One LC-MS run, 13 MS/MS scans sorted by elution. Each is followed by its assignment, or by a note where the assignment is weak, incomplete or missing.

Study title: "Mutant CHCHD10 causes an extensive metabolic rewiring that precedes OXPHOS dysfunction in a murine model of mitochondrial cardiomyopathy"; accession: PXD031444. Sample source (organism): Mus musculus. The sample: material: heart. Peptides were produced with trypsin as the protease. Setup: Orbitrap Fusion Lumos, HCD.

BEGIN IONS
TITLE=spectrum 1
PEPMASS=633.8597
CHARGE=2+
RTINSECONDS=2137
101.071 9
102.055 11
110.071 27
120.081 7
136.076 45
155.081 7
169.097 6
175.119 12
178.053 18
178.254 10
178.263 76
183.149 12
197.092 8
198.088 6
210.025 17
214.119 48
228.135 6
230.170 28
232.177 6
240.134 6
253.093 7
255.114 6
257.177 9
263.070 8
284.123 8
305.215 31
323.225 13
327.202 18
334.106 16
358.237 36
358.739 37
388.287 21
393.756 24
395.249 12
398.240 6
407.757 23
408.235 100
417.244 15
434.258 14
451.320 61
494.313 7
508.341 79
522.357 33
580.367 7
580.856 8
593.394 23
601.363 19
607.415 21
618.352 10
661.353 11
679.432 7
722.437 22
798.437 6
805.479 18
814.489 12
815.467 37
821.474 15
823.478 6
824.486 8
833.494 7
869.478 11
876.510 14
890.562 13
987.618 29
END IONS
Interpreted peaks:
  451.320 y1 +K(tmtpro)
  508.341 y2 +G
  607.415 y3 +V
  722.437 y4 +D
  869.478 y5 +M(ox)
  214.119 b2 +VN
  327.202 b3 +L
  398.240 b4 +A
  805.479 y5-64
  876.510 y6-64
  197.092 b2-17
  334.106 internal AM(ox)D
  305.215 intact tag
Possible identities:
- VNLAM(ox)DVGK(tmtpro): confident, 99%
PTMs: oxidation on M5 and a TMTpro tag on K9
Precursor mass error: +5.9 ppm
From protein: Pyruvate kinase PKM (Pkm, P52480)

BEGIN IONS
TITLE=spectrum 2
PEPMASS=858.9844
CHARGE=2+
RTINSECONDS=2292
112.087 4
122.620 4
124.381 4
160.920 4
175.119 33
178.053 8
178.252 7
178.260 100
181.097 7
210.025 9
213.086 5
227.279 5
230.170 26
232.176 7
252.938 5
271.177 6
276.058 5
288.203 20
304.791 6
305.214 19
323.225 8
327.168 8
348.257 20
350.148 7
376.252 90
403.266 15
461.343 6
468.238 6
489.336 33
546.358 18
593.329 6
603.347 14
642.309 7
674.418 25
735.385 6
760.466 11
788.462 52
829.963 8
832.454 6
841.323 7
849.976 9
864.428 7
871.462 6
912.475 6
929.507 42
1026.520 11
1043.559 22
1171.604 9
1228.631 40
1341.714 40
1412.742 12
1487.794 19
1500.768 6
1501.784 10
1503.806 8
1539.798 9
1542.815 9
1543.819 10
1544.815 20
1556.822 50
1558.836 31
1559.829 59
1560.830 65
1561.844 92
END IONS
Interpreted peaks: no assignments
Possible identities: unassigned

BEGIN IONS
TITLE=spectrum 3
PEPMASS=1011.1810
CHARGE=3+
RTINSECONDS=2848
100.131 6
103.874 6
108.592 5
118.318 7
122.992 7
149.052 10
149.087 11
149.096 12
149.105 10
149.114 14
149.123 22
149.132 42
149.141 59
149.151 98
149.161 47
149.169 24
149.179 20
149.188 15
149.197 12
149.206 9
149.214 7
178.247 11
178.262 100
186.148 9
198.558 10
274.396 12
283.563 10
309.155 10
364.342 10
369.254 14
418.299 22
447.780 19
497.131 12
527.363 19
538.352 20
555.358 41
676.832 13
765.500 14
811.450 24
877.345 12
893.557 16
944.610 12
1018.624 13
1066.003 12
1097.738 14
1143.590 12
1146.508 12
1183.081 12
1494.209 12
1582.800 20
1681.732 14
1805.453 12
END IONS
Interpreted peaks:
  538.352 y2 +SK(tmtpro)
  811.450 y5 +GSE
  676.832 y10^2+
  418.299 b1 +(tmtpro)-I
  555.358 b2 +H
  765.500 b4 +PL
  893.557 b5 +Q
  527.363 a2
Possible identities:
- (tmtpro)-IHPLQIDQC(cam)GDPPNNTDGSESK(tmtpro) via the M+1 peak: likely, 80%

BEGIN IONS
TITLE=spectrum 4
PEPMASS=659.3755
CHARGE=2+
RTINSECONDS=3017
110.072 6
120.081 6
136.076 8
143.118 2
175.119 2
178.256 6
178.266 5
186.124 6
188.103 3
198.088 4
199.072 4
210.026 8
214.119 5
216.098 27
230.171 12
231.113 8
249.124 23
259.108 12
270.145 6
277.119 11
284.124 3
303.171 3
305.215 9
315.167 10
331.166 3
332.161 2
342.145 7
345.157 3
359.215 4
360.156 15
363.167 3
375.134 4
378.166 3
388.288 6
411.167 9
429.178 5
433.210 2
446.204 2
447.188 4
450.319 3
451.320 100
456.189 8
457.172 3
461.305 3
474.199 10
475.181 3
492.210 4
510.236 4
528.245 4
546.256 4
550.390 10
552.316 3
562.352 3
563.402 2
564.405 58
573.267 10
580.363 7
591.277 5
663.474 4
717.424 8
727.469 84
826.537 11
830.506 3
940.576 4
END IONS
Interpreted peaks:
  451.320 y1 +K(tmtpro)
  564.405 y2 +I
  727.469 y3 +Y
  826.537 y4 +V
  940.576 y5 +N
  277.119 b2 +EF
  378.166 b3 +T
  492.210 b4 +N
  591.277 b5 +V
  259.108 b2-18
  360.156 b3-18
  474.199 b4-18
  475.181 b4-17
  573.267 b5-18
  249.124 a2
  186.124 internal NV-28
  188.103 internal TN-28
  198.088 internal TN-18
  214.119 internal NV
  216.098 internal TN
  315.167 internal TNV
  345.157 internal FTN-18
  363.167 internal FTN
  120.081 Imm-F
  136.076 Imm-Y
  305.215 intact tag
Possible identities:
- EFTNVYIK(tmtpro): confident, 99%
PTMs: a TMTpro tag on K8
Precursor mass error: +4.8 ppm

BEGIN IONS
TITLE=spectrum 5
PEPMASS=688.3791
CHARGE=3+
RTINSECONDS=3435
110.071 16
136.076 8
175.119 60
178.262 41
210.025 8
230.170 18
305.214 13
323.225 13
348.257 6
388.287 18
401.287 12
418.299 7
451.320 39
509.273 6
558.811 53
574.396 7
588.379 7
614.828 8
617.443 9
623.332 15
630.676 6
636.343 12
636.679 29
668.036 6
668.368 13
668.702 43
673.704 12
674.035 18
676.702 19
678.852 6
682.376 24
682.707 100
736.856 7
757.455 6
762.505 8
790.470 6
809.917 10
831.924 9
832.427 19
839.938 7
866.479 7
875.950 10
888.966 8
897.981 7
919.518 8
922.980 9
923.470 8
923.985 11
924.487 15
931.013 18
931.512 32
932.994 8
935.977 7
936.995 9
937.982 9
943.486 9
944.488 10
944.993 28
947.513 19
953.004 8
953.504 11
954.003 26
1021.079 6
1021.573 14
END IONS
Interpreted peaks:
  175.119 y1 +R
  401.287 y3 +LL
  509.273 y9^2+
  558.811 y10^2+ +V
  623.332 y11^2+ +E
  418.299 b1 +(tmtpro)-L
  574.396 b2 +R
  947.513 b5 +DEE
  831.924 b12^2+
  678.852 y12-18^2+
  736.856 y13-17^2+
  919.518 a5
  682.376 prec-18^3+
  682.707 prec-17^3+
  110.071 Imm-H
  305.214 intact tag
Possible identities:
- (tmtpro)-LRDEEVHTGLGELLR + a sodium ion in place of a proton (+21.982 Da) (site open): probable, 90%
From protein: Serpin H1 (Serpinh1, P19324)

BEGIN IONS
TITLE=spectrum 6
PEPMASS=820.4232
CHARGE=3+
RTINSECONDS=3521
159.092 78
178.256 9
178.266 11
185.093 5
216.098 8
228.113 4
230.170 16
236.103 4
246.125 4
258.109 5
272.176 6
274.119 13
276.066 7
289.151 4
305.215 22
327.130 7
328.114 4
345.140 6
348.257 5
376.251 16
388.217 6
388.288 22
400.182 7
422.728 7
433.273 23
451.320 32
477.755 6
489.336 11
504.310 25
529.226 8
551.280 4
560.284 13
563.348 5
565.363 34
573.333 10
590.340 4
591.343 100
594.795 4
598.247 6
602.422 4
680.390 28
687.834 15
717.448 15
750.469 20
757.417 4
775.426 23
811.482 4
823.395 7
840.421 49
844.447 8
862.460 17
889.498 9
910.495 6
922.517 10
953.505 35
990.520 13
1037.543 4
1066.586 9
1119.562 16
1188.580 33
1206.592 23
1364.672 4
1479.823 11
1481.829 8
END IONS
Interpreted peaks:
  451.320 y1 +K(tmtpro)
  565.363 y2 +N
  680.390 y3 +D
  840.421 y4 +C(cam)
  953.505 y5 +I
  1066.586 y6 +I
  433.273 b1 +(tmtpro)-Q
  504.310 b2 +A
  591.343 b3 +S
  775.426 b5 +PS
  862.460 b6 +S
  990.520 b7 +Q
  1119.562 b8 +E
  1206.592 b9 +S
  823.395 y4-17
  573.333 b3-18
  757.417 b5-18
  844.447 b6-18
  1188.580 b9-18
  563.348 a3
  185.093 internal SP
  216.098 internal SQ
  246.125 internal SW-28
  258.109 internal QE
  274.119 internal SW
  276.066 internal C(cam)D
  327.130 internal SQE-18
  345.140 internal SQE
  400.182 internal PSSQ
  529.226 internal PSSQE
  159.092 Imm-W
  305.215 intact tag
Possible identities:
- (tmtpro)-QASPSSQESWIIC(cam)DNK(tmtpro) via the M+1 peak: confident, 99%
PTMs: a TMTpro tag on the N-terminus, carbamidomethylation on C13 and a TMTpro tag on K16
From protein: Scavenger receptor cysteine-rich type 1 protein M130 (Cd163, Q2VLH6)

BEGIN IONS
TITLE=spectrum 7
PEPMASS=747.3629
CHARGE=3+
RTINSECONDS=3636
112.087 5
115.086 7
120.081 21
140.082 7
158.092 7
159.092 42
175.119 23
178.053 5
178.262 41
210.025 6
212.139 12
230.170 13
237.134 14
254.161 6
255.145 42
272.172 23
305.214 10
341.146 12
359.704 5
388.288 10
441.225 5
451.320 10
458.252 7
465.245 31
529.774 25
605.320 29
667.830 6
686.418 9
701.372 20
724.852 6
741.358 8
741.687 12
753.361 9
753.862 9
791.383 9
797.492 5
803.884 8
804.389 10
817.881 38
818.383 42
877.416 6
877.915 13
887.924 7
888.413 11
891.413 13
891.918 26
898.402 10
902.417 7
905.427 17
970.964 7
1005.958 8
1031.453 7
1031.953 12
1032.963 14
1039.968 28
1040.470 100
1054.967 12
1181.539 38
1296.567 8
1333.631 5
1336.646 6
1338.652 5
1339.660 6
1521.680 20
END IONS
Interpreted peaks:
  175.119 y1 +R
  272.172 y2 +P
  458.252 y3 +W
  605.320 y4 +F
  791.383 y6 +GE
  905.427 y7 +N
  1181.539 y9 +FE
  1296.567 y10 +D
  1521.680 y12 +PQ
  887.924 y14^2+ +PR
  465.245 b1 +(tmtpro)-C(cam)
  359.704 b3^2+ +PR
  529.774 b6^2+ +PQD
  667.830 b8^2+ +FE
  724.852 b9^2+ +N
  753.361 b10^2+ +G
  817.881 b11^2+ +E
  891.413 b12^2+ +F
  158.092 y1-17
  254.161 y2-18
  255.145 y2-17
  441.225 y3-17
  701.372 b3-17
  741.358 prec-17^3+
  341.146 internal PQD
  112.087 Imm-R-17
  120.081 Imm-F
  159.092 Imm-W
  305.214 intact tag
  741.687 prec-17^3+ isotope
  753.862 b10^2+ isotope
  818.383 b11^2+ isotope
  891.918 b12^2+ isotope
Possible identities:
- (tmtpro)-C(cam)PRPQDFENGEFWPR via the M+1 peak: confident, 99%
PTMs: a TMTpro tag on the N-terminus and carbamidomethylation on C1

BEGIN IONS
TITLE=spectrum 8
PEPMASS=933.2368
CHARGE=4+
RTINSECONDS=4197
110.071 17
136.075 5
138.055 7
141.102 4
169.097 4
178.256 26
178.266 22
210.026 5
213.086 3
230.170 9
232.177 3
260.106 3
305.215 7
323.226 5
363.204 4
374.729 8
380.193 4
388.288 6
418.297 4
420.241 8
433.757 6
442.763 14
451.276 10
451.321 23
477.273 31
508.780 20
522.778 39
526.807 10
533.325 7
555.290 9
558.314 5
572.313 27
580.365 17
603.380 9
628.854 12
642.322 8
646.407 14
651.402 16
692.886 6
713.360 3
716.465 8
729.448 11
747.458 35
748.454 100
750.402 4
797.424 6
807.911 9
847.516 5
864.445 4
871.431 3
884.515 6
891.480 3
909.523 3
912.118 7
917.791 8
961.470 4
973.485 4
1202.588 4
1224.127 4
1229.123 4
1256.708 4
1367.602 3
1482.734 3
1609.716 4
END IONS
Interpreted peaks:
  451.321 y1 +K(tmtpro)
  580.365 y2 +E
  651.402 y3 +A
  748.454 y4 +P
  374.729 y4^2+
  847.516 y5 +V
  420.241 b1 +(tmtpro)-D
  533.325 b2 +L
  646.407 b3 +L
  747.458 b4 +T
  884.515 b5 +H
  442.763 b5^2+
  522.778 b6^2+ +C(cam)
  572.313 b7^2+ +V
  1256.708 b8 +I
  628.854 b8^2+
  692.886 b9^2+ +Q
  750.402 b10^2+ +D
  807.911 b11^2+ +D
  864.445 b12^2+ +L
  797.424 b15^3+ +DK(tmtpro)D
  917.791 b18^3+ +C(cam)SN
  961.470 b19^3+ +M
  729.448 b4-18
  433.757 b5-18^2+
  141.102 internal PA-28
  169.097 internal PA
  260.106 internal C(cam)V
  110.071 Imm-H
  305.215 intact tag
Possible identities:
- (tmtpro)-DLLTHC(cam)VIQDDLDK(tmtpro)DC(cam)SNMVPAEK(tmtpro) via the M+1 peak: confident, 98%
PTMs: a TMTpro tag on the N-terminus, carbamidomethylation on C6, a TMTpro tag on K14, carbamidomethylation on C16 and a TMTpro tag on K24
From protein: Acyl-coenzyme A thioesterase 11 (Acot11, Q8VHQ9)

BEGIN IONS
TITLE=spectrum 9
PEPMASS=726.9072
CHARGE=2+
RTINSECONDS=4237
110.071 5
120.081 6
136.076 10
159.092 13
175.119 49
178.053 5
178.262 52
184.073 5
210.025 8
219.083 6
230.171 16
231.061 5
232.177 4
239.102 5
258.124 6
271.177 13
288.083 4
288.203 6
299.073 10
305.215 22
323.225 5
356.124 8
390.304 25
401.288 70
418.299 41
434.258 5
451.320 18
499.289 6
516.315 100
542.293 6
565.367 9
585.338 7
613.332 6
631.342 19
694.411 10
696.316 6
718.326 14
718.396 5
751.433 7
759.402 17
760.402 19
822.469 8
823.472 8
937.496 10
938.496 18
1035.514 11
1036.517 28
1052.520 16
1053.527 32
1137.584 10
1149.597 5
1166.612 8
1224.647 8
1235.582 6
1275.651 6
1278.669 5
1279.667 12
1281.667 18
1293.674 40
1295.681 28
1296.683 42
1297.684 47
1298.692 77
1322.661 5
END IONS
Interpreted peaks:
  175.119 y1 +R
  288.203 y2 +L
  401.288 y3 +I
  516.315 y4 +D
  631.342 y5 +N(deam)
  759.402 y7 +GA
  1035.514 y9 +FE
  418.299 b1 +(tmtpro)-I
  565.367 b2 +F
  694.411 b3 +E
  751.433 b4 +G
  822.469 b5 +A
  937.496 b6 +N(deam)
  1052.520 b7 +D
  271.177 y2-17
  499.289 y4-17
  613.332 y5-18
  390.304 a1
  718.396 prec-17^2+
  120.081 Imm-F
  305.215 intact tag
  823.472 b5 isotope
Possible identities:
- (tmtpro)-IFEGAN(deam)DILR: confident, 99%
PTMs: a TMTpro tag on the N-terminus and deamidation on N6
Precursor mass error: +3.7 ppm
From protein: Very long-chain specific acyl-CoA dehydrogenase, mitochondrial (Acadvl, P50544)

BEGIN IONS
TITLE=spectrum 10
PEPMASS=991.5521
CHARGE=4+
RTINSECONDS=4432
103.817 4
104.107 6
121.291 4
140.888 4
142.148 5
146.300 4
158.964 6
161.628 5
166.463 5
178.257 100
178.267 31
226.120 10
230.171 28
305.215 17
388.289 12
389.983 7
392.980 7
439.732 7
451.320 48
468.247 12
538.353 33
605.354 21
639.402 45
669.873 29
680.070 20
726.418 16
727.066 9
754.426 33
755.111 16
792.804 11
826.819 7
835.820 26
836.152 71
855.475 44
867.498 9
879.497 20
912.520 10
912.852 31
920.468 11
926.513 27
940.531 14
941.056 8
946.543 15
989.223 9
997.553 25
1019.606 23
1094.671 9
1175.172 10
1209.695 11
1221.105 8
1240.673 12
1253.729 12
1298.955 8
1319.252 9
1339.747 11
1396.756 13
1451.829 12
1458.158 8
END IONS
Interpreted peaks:
  451.320 y1 +K(tmtpro)
  538.353 y2 +S
  639.402 y3 +T
  754.426 y4 +D
  855.475 y5 +T
  926.513 y6 +A
  997.553 y7 +A
  1094.671 b4
  1209.695 b5 +D
  605.354 b5^2+
  669.873 b6^2+ +E
  1451.829 b7 +L
  726.418 b7^2+
  1019.606 b10^2+ +GPK(tmtpro)
  680.070 b10^3+
  755.111 b12^3+ +PQ
  792.804 b13^3+ +L
  835.820 b14^3+ +E
  879.497 b15^3+ +M
  912.520 b16^3+ +V
  989.223 b18^3+ +TE
  226.120 internal PQ
  468.247 internal PQLE
  305.215 intact tag
  836.152 b14^3+ isotope
  912.852 b16^3+ isotope
Possible identities:
- (tmtpro)-K(tmtpro)EVEDELGPK(tmtpro)PQLEMVTEAATDTSK(tmtpro) via the M+1 peak: probable, 90%
- (tmtpro)-K(tmtpro)EVEDELGPK(tmtpro)PQ(deam)LEMVTEAATDTSK(tmtpro): unlikely, 10%
Either deamidation, or the instrument picked a heavier isotope.
PTMs: a TMTpro tag on the N-terminus, a TMTpro tag on K1, a TMTpro tag on K10 and a TMTpro tag on K25
From protein: Lon protease homolog, mitochondrial (Lonp1, Q8CGK3)

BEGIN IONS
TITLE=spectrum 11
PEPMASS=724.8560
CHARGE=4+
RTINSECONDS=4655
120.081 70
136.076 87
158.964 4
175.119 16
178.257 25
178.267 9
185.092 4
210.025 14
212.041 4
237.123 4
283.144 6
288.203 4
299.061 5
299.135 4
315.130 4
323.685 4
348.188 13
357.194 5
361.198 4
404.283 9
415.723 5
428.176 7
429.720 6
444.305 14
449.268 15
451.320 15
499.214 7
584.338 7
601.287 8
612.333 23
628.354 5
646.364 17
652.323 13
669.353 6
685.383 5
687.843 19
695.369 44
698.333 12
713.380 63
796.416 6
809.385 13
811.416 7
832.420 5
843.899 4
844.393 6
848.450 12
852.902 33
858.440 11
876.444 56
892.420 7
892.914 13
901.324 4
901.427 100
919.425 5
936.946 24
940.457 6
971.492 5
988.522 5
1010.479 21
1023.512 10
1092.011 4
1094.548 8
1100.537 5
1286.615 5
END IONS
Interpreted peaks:
  175.119 y1 +R
  444.305 y3 +IR
  646.364 y5 +SD
  323.685 y5^2+
  988.522 y8 +NLD
  652.323 y10^2+ +WE
  687.843 y11^2+ +A
  809.385 y13^2+ +NE
  852.902 y14^2+ +S
  901.427 y15^2+ +P
  601.287 y15^3+
  936.946 y16^2+ +A
  1010.479 y17^2+ +F
  1092.011 y18^2+ +Y
  449.268 b2 +(tmtpro)-GS
  612.333 b3 +Y
  713.380 b4 +T
  876.444 b5 +Y
  1023.512 b6 +F
  1094.548 b7 +A
  628.354 y5-18
  971.492 y8-17
  1100.537 y9-17
  1286.615 y10-17
  843.899 y14-18^2+
  844.393 y14-17^2+
  892.420 y15-18^2+
  892.914 y15-17^2+
  695.369 b4-18
  858.440 b5-18
  584.338 a3
  685.383 a4
  848.450 a5
  185.092 internal PS
  299.135 internal PSN
  315.130 internal NEA
  428.176 internal PSNE
  499.214 internal PSNEA
  120.081 Imm-F
  136.076 Imm-Y
Possible identities:
- (tmtpro)-GSYTYFAPSNEAWENLDSDIRR via the M+1 peak: confident, 98%
PTMs: a TMTpro tag on the N-terminus
From protein: Periostin (Postn, Q62009)

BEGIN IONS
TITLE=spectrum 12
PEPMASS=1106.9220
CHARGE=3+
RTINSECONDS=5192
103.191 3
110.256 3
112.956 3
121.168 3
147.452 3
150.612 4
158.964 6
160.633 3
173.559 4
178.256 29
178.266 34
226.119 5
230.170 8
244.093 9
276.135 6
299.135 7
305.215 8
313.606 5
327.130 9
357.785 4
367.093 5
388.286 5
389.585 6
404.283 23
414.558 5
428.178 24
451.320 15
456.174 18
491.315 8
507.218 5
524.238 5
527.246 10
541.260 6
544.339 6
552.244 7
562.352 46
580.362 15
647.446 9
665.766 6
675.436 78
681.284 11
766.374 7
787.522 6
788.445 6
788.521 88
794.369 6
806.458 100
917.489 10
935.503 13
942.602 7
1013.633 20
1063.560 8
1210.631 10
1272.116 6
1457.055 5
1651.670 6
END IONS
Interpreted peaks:
  451.320 y1 +K(tmtpro)
  580.362 y2 +E
  806.458 y4 +PE
  935.503 y5 +E
  1063.560 y6 +Q
  1210.631 y7 +F
  404.283 b1 +(tmtpro)-V
  491.315 b2 +S
  562.352 b3 +A
  675.436 b4 +I
  788.521 b5 +L
  942.602 b7 +PG
  1013.633 b8 +A
  788.445 y4-18
  917.489 y5-18
  544.339 b3-18
  647.446 a4
  226.119 internal PGA
  244.093 internal NE
  276.135 internal FQ
  299.135 internal PSN
  327.130 internal PDN
  428.178 internal PSNE
  456.174 internal PDNE
  527.246 internal PSNEV
  552.244 internal PGAPDN
  305.215 intact tag
Possible identities:
- (tmtpro)-VSAILPGAPDNELPSNEVFQEPEEK(tmtpro) via the M+1 peak: probable, 95%
PTMs: a TMTpro tag on the N-terminus and a TMTpro tag on K25
From protein: Protein Niban 1 (Niban1, Q3UW53)

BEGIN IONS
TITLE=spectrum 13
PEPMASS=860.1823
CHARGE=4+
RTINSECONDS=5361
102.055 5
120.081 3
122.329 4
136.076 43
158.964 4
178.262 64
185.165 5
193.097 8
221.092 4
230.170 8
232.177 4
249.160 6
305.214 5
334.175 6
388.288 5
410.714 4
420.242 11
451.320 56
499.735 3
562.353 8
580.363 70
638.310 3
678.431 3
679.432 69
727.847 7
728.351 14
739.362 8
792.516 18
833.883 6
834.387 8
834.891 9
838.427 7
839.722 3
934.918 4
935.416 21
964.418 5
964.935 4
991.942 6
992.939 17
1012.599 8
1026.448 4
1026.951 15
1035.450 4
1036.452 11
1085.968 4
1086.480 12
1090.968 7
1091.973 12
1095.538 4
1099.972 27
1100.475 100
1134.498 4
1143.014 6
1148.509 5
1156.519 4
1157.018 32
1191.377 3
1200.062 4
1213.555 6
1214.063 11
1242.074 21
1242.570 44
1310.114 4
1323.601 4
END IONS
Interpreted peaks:
  451.320 y1 +K(tmtpro)
  580.363 y2 +E
  679.432 y3 +V
  792.516 y4 +I
  1012.599 y6 +GY
  420.242 b1 +(tmtpro)-D
  638.310 b3 +SM
  739.362 b4 +T
  838.427 b5 +V
  727.847 b9^2+
  833.883 b11^2+ +PD
  934.918 b13^2+ +SD
  991.942 b15^2+ +GG
  1035.450 b16^2+ +S
  1099.972 b17^2+ +E
  1156.519 b18^2+ +I
  562.353 y2-18
  1026.448 b16-18^2+
  1026.951 b16-17^2+
  1090.968 b17-18^2+
  193.097 internal GY-28
  221.092 internal GY
  334.175 internal IGY
  102.055 Imm-E
  136.076 Imm-Y
  305.214 intact tag
  728.351 b9^2+ isotope
  834.387 b11^2+ isotope
  834.891 b11^2+ 2nd isotope
  935.416 b13^2+ isotope
  1100.475 b17^2+ isotope
  1157.018 b18^2+ isotope
Possible identities:
- (tmtpro)-DSMTVC(cam)WNRPDSDGGSEIIGYIVEK(tmtpro) via the M+1 peak: confident, 99%
PTMs: a TMTpro tag on the N-terminus, carbamidomethylation on C6 and a TMTpro tag on K25
From protein: Titin (Ttn, A2ASS6)